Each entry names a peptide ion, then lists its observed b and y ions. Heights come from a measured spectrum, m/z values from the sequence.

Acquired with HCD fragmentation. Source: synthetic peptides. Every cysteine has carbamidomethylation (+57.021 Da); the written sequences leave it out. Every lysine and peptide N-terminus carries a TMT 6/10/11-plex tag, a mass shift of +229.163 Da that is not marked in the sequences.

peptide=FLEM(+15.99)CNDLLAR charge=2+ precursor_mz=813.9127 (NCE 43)
175.119 | 78 [y(1)]
246.156 | 10 [y(2)]
359.240 | 10 [y(3)]
377.239 | 76 [b(1)]
472.324 | 100 [y(4)]
490.323 | 43 [b(2)]
587.351 | 6 [y(5)]
619.365 | 52 [b(3)]
701.394 | 15 [y(6)]
766.401 | 4 [b(4)]
861.425 | 11 [y(7)]
1155.501 | 2 [b(7)]

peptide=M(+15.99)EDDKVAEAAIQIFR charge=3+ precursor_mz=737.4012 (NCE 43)
175.119 | 100 [y(1)]
322.187 | 25 [y(2)]
377.206 | 4 [b(1)]
435.271 | 13 [y(3)]
547.284 | 3 [b(5) 2+]
563.330 | 14 [y(4)]
596.818 | 6 [b(6) 2+]
632.336 | 3 [b(7) 2+]
676.414 | 9 [y(5)]
696.858 | 11 [b(8) 2+]
732.376 | 8 [b(9) 2+]
737.951 | 35 [y(11) 2+]
747.451 | 12 [y(6)]
767.895 | 9 [b(10) 2+]
795.464 | 12 [y(12) 2+]
818.488 | 31 [y(7)]
852.978 | 5 [y(13) 2+]
917.499 | 6 [y(14) 2+]
945.008 | 3 [b(13) 2+]
947.531 | 15 [y(8)]
1018.568 | 28 [y(9)]
1117.636 | 12 [y(10)]

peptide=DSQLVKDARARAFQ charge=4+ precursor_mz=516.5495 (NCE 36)
147.076 | 5 [y(1)]
294.145 | 1 [y(2)]
345.197 | 4 [b(1)]
410.233 | 100 [y(7) 2+]
432.229 | 2 [b(2)]
560.288 | 6 [b(3)]
565.353 | 2 [b(6) 2+]
592.320 | 2 [y(5)]
622.866 | 44 [b(7) 2+]
646.375 | 1 [y(9) 2+]
673.372 | 3 [b(4)]

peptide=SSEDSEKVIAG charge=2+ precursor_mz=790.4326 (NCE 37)
317.202 | 18 [b(1)]
404.234 | 9 [b(2)]
533.277 | 16 [b(3)]
611.322 | 97 [b(7) 2+]
648.304 | 82 [b(4)]
660.856 | 100 [b(8) 2+]
716.487 | 15 [y(5)]
717.398 | 65 [b(9) 2+]
735.336 | 12 [b(5)]
752.917 | 28 [b(10) 2+]
845.529 | 4 [y(6)]
864.378 | 34 [b(6)]
932.561 | 26 [y(7)]
1047.588 | 7 [y(8)]
1176.631 | 4 [y(9)]
1221.636 | 2 [b(7)]
1263.663 | 7 [y(10)]
1320.705 | 2 [b(8)]

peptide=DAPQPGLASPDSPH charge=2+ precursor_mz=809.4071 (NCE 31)
156.077 | 55 [y(1)]
253.130 | 100 [y(2)]
340.162 | 23 [y(3)]
345.197 | 26 [b(1)]
416.234 | 38 [b(2)]
455.188 | 6 [y(4)]
513.287 | 6 [b(3)]
552.241 | 57 [y(5)]
639.273 | 30 [y(6)]
641.346 | 73 [b(4)]
710.310 | 12 [y(7)]
908.504 | 31 [b(7)]
977.469 | 27 [y(10)]
979.541 | 42 [b(8)]
1066.573 | 48 [b(9)]
1202.580 | 12 [y(12)]
1273.617 | 6 [y(13)]
1278.653 | 24 [b(11)]
1365.685 | 31 [b(12)]

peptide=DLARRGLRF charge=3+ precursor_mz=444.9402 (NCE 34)
166.086 | 18 [y(1)]
322.187 | 5 [y(2)]
324.701 | 13 [y(5) 2+]
343.213 | 23 [b(4) 2+]
345.197 | 100 [b(1)]
402.751 | 3 [y(6) 2+]
435.271 | 13 [y(3)]
438.270 | 5 [y(7) 2+]
449.775 | 8 [b(6) 2+]
458.281 | 26 [b(2)]
492.293 | 28 [y(4)]
494.812 | 44 [y(8) 2+]
506.317 | 28 [b(7) 2+]
529.318 | 18 [b(3)]
648.394 | 5 [y(5)]

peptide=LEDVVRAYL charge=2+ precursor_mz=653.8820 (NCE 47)
132.102 | 2 [y(1)]
295.165 | 6 [y(2)]
343.254 | 14 [b(1)]
471.285 | 8 [b(6) 2+]
472.297 | 14 [b(2)]
506.803 | 1 [b(7) 2+]
522.303 | 5 [y(4)]
587.324 | 100 [b(3)]
588.335 | 18 [b(8) 2+]
621.372 | 3 [y(5)]
686.392 | 41 [b(4)]
720.440 | 19 [y(6)]
785.461 | 11 [b(5)]
835.467 | 5 [y(7)]
964.510 | 4 [y(8)]